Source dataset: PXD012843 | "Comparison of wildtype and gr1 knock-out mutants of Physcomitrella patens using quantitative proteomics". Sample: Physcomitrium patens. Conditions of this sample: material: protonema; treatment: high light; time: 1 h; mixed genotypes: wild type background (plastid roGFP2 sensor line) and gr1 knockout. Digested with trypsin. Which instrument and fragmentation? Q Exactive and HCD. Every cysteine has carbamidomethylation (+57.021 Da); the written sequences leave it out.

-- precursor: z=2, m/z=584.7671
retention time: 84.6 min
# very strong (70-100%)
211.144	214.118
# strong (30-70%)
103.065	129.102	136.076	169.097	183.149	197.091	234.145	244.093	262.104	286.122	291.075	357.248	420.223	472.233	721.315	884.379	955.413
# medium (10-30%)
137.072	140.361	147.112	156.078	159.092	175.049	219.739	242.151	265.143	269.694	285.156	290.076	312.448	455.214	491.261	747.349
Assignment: VNAYDDAWSK [75%]; alternatively VNAYDEGWSK [20%]
More than one peptide fits the precursor and some of the fragments.
Fragment assignments (best match): y1 (147.112) | y2 (234.145) | y3 (420.223) | y4 (491.261) | y6 (721.315) | y7 (884.379) | y8 (955.413) | b2 (214.118) | b3 (285.156) | y1-H2O (129.102) | b2-NH3 (197.091) | imm(Y) (136.076) | imm(W) (159.092)